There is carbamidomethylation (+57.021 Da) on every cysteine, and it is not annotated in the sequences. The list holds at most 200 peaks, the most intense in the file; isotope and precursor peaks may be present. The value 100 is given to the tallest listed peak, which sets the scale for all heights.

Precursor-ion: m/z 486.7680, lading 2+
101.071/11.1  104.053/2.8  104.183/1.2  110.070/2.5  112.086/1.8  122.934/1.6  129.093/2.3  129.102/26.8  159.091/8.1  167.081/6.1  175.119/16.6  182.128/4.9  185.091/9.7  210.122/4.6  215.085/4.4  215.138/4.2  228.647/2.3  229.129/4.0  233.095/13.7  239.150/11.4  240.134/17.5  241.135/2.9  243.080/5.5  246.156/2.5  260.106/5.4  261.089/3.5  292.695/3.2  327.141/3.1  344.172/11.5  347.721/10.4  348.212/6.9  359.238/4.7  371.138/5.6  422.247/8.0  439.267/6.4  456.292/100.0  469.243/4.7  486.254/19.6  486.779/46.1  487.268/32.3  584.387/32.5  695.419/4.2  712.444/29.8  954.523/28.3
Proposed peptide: EMQKPLAR
Assignment confidence: 99%
Calculated monoisotopic mass: 971.5222 Da; Error: -0.8 ppm; Share of listed intensity explained: 51%; Backbone bonds with an ion: 7 of 7; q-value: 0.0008; Residues whose order the peaks leave open: none
Assigned peaks:
mz,ion
101.07,imm. Q
104.05,imm. M
112.09,imm. R-NH3
175.12,y1
228.65,y4++
229.13,y2-NH3
233.10,a2
243.08,b2-H2O
246.16,y2
260.11,int(MQ)
261.09,b2
292.70,y5++
348.21,y6-NH3++
359.24,y3
371.14,b3-H2O
422.25,y7++
439.27,y4-NH3
456.29,y4
584.39,y5
695.42,y6-NH3
712.44,y6

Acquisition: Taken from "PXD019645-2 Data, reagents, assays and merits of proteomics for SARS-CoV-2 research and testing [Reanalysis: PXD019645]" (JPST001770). The peptides come from proteins digested with trypsin. The mass spectrometer used for acquisition was Orbitrap Fusion Lumos.